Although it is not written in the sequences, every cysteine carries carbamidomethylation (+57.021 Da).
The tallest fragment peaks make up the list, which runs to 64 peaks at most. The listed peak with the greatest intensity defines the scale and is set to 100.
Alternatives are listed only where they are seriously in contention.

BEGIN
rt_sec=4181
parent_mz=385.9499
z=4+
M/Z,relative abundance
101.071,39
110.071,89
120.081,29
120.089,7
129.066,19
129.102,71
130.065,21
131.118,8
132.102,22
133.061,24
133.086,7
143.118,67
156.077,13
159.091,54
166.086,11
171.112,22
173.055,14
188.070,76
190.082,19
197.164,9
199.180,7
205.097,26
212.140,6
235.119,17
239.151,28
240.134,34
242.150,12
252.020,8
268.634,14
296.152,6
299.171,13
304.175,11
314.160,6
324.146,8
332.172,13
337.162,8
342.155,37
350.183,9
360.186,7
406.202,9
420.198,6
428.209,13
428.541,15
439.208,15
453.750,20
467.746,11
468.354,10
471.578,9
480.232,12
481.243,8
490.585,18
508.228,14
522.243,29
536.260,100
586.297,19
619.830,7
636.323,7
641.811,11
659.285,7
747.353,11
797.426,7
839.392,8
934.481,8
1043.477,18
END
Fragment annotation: y1 +W = 205.097, y2 +H = 342.155, y3 +P = 439.208, y4 +P = 536.260, y4++ = 268.634, y5++ +H = 337.162, y8 +PSW = 1043.477, y8++ = 522.243, y9++ +K = 586.297, y11+++ +LQ = 471.578, y12+++ +G = 490.585, b2 +AG = 129.066, b3 +L = 242.150, y2-H2O = 324.146, y10-NH3++ = 641.811, a2 = 101.071, internal-GL-CO = 143.118, internal-GL = 171.112, internal-HP = 235.119, internal-GLQ = 299.171, internal-HPP = 332.172, internal-PSWH = 508.228, imm H = 110.071, imm W = 159.091
Possible sequences: {"AGLQKPSWHPPHW": "99%"}
Elemental formula: C74H101N21O16
Explained intensity: 52%
Bonds covered: 10 of 12
Source protein: Translocator protein (TSPO, P30536)
Organism: Homo sapiens
Neutral mass: 1539.770 Da
Order not shown by the fragments: P6-W8

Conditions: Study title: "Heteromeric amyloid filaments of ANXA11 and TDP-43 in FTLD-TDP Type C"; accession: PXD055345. The analysed material came from Homo sapiens. Experimental condition: material: prefrontal cortex, sarkosyl-insoluble filament extract; clinical group: FTLD-TDP type C; extract: sarkosyl-insoluble, chymotrypsin digest; fraction: 4. The protein sample was treated with chymotrypsin for digestion. Acquired on Q Exactive Plus with HCD.